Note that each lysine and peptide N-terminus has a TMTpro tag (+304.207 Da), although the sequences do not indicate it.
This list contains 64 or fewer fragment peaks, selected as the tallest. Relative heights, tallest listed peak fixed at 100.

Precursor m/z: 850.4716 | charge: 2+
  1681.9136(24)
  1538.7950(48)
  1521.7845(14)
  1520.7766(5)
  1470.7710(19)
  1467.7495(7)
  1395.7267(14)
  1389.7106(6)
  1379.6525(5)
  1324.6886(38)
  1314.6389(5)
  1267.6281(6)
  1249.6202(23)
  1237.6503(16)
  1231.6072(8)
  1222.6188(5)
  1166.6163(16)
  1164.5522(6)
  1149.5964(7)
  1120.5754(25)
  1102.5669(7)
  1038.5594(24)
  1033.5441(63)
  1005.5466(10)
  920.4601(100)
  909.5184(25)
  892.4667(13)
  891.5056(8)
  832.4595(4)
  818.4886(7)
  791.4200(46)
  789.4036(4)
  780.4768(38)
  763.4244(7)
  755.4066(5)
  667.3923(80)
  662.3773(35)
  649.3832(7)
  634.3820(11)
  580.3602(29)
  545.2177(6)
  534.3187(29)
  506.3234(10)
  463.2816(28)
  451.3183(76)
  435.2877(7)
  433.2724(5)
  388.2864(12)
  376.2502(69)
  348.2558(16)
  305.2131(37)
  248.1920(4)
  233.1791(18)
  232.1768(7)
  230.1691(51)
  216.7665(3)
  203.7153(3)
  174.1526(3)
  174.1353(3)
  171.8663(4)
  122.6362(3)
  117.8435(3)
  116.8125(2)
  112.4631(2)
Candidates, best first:
1) ASAQEEISQ[Deamidated]K (prob. 99%)
Modified residues: deamidation on Q9; Monoisotopic mass: 1698.9285 Da; Bonds covered: 9 of 9; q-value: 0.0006; From protein: Titin (Ttn, A2ASS6); Organism: Mus musculus; Neutral mass: 1698.929 Da
Peak assignments: 305.2131 (intact tag) | 348.2558 (a1) | 376.2502 (b1) | 435.2877 (a2) | 451.3183 (y1) | 463.2816 (b2) | 506.3234 (a3) | 534.3187 (b3) | 580.3602 (y2) | 634.3820 (a4) | 649.3832 (y3-H2O) | 662.3773 (b4) | 667.3923 (y3) | 763.4244 (a5) | 780.4768 (y4) | 791.4200 (b5) | 891.5056 (y5-H2O) | 892.4667 (a6) | 909.5184 (y5) | 920.4601 (b6) | 1005.5466 (a7) | 1033.5441 (b7) | 1038.5594 (y6) | 1102.5669 (b8-H2O) | 1120.5754 (b8) | 1149.5964 (y7-NH3) | 1166.6163 (y7) | 1231.6072 (b9-H2O) | 1237.6503 (y8) | 1249.6202 (b9) | 1324.6886 (y9)

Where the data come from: Organism(s): Mus musculus. The sample: strain: C57BL/6J; genotype: wild type; mixed in run: ages 6, 15, 24 and 30 months. The protease here was trypsin. Which instrument? Orbitrap Fusion Lumos.